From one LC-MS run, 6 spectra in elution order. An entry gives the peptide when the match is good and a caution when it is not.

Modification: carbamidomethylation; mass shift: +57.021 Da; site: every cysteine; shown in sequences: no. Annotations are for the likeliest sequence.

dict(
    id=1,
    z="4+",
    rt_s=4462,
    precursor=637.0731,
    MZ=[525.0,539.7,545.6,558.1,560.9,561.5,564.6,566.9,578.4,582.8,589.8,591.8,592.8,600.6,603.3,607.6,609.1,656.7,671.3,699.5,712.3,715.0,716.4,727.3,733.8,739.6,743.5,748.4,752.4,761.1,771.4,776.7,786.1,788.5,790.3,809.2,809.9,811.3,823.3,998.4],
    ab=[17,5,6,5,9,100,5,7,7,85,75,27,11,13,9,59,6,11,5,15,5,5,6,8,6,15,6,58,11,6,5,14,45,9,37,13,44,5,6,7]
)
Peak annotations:
m/z 748.4: b18(3+)
m/z 786.1: b19(3+)
m/z 809.9: b20(3+)
m/z 591.8: b10(2+)
m/z 656.7: b16(3+)
m/z 716.4: y6
m/z 712.3: b6
Peptide candidates: {"DRLPTEVLEKYREAEHQM(+15.99)IAT": "80%", "other": "20%"}

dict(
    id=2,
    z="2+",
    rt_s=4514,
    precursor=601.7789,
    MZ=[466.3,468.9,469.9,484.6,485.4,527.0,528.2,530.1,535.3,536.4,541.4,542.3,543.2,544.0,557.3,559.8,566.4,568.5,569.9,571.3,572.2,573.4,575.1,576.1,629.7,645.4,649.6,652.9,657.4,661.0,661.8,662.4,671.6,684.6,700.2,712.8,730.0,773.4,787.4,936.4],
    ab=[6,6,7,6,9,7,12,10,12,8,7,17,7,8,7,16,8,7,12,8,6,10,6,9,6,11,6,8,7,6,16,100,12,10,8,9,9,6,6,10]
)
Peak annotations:
m/z 645.4: b5
m/z 936.4: b7
m/z 485.4: b4
m/z 541.4: y4-17
m/z 773.4: b6
Peptide candidates: {"DKQLCQYFT": "95%"}
Matched intensity: 9%
Order not shown by the fragments: D1-L4, F8-T9

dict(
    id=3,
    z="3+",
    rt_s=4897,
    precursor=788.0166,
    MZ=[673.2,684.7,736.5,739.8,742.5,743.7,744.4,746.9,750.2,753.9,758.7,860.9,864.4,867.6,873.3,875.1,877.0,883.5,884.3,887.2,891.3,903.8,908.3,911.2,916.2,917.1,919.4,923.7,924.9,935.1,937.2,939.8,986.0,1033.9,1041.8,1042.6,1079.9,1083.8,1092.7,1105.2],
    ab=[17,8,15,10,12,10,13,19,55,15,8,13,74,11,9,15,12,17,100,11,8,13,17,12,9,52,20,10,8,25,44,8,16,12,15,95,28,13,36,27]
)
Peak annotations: no ion series assigned
Peptide candidates: no peptide assigned

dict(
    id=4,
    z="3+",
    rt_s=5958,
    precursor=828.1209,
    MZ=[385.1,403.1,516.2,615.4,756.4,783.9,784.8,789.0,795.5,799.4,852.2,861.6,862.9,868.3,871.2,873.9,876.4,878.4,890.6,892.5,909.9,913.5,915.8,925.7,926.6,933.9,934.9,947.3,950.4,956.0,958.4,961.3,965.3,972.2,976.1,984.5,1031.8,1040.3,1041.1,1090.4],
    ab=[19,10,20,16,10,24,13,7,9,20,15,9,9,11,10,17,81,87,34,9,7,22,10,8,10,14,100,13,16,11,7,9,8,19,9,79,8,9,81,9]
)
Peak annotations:
m/z 934.9: y17(2+)
m/z 878.4: y16(2+)
m/z 984.5: y18(2+)
m/z 783.9: y14(2+)
m/z 516.2: b5
m/z 385.1: b4-18
m/z 615.4: b6
m/z 403.1: b4
m/z 756.4: y21(3+)
m/z 1090.4: y20(2+)
m/z 1031.8: y19-18(2+)
Peptide candidates: {"(+42.01)-SSSVLVLTSPGFASKEESLKKVF": "90%"}
Matched intensity: 43%
Order not shown by the fragments: S1-S2, T8-S9, P10-F23

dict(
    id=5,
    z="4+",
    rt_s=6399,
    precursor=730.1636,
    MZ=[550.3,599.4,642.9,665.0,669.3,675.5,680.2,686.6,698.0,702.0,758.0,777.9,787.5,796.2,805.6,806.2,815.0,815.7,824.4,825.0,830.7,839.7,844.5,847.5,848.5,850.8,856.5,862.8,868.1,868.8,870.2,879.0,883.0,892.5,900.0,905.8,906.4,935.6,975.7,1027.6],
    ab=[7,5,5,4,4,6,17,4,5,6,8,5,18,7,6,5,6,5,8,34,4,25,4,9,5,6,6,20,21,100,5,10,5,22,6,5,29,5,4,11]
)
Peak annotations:
m/z 847.5: y8
m/z 550.3: y5
m/z 848.5: y8 iso1
m/z 975.7: y9
Peptide candidates: {"DSISTEDLRSEILEKIIKPTVPAHLL": "85%", "other": "15%"}
Matched intensity: 5%
Order not shown by the fragments: D1-I17, P19-V21, P22-L26

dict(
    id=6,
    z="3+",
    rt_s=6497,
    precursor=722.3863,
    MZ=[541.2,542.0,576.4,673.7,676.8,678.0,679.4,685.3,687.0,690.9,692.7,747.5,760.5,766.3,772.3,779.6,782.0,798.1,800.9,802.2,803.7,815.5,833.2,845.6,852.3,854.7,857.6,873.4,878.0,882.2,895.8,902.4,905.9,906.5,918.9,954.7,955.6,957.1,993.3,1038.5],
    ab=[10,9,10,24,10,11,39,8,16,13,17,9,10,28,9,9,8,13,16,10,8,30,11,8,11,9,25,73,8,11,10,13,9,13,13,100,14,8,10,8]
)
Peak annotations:
m/z 954.7: y17(2+)
m/z 873.4: y16(2+)
m/z 679.4: y18(3+)
m/z 815.5: y15(2+)
m/z 766.3: y14(2+)
m/z 779.6: b14(2+)
m/z 1038.5: b18(2+)
m/z 957.1: b17(2+)
Peptide candidates: {"(+42.01)-SQYDVEPLLSKAAILNKYA": "90%"}
Matched intensity: 44%
Order not shown by the fragments: E6-I14, L15-K17

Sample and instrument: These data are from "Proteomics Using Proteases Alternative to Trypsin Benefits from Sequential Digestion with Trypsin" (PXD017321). Organism of origin: Schizosaccharomyces pombe OY26. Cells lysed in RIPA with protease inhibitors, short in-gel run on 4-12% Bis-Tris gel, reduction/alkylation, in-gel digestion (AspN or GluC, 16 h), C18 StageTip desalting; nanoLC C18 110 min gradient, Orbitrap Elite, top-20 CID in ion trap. The peptides come from proteins digested with Asp-N. MS2 spectra: CID, acquired on LTQ Orbitrap Elite. MS2 resolution: low (0.5 m/z tolerance).